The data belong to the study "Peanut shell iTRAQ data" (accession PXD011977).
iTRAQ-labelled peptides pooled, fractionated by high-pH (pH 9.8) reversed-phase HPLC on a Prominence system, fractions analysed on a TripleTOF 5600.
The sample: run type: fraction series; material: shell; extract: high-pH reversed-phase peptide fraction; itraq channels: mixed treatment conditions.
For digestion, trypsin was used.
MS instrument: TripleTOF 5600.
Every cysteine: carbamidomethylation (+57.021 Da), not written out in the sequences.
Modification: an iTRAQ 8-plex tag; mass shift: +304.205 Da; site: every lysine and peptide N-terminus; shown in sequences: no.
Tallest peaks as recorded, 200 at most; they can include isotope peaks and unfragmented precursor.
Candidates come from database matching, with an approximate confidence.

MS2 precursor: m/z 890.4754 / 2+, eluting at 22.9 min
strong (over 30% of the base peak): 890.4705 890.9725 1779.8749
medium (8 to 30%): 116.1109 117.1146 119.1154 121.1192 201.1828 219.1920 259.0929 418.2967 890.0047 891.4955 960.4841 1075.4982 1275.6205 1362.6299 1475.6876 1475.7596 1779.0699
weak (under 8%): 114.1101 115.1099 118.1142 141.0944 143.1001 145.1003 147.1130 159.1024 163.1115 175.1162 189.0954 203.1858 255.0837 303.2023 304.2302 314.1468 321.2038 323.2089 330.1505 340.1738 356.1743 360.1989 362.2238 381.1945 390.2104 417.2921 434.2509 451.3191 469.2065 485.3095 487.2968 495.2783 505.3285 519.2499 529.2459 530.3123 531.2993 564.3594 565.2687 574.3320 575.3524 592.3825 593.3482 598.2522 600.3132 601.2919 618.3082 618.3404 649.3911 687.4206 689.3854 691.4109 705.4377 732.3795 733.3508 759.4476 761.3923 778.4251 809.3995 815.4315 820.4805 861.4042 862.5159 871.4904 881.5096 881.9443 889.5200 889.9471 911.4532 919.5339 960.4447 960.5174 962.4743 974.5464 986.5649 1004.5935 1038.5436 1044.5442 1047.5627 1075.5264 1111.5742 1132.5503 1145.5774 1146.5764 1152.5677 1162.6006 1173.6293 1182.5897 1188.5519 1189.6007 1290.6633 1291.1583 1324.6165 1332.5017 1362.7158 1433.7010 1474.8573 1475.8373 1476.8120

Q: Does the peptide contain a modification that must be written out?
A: Yes, the peptide has deamidation on N5.

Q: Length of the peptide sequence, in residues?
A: It has 13 residues.

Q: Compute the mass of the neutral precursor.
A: A neutral mass of 1778.936 Da follows from (m/z − 1.00728) × 2.

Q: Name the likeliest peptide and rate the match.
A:
- LSSIN(deam)VENVETNR 99%

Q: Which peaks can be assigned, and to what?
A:
890.47  p^2
890.97  p^2 iso1
418.30  b1
1362.63  y12
121.12  reporter ion
116.11  reporter ion
119.12  reporter ion
1075.50  y9
960.48  y8
1275.62  y11
117.11  reporter ion
390.21  y3
1162.60  b8
115.11  reporter ion
820.48  b5
114.11  reporter ion
505.33  b2
175.12  y1
118.11  reporter ion
861.40  y7
687.42  b4-H2O
519.25  y4
618.31  y5
1145.58  b8-NH3
919.53  b6
881.94  p-NH3^2
564.36  a3
705.44  b4
601.29  y5-NH3
600.31  y5-H2O
529.25  y9-H2O^2
1146.58  b8-NH3 iso1

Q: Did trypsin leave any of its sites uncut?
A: No.

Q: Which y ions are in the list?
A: y1, y3, y4, y5, y7, y8, y9, y11 and y12.

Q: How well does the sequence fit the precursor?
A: +2.5 ppm, based on a calculated m/z of 890.4731.

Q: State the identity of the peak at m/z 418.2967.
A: Ion: b1. m/z: 418.2967. Corresponds to the first residue (L), charge 1+.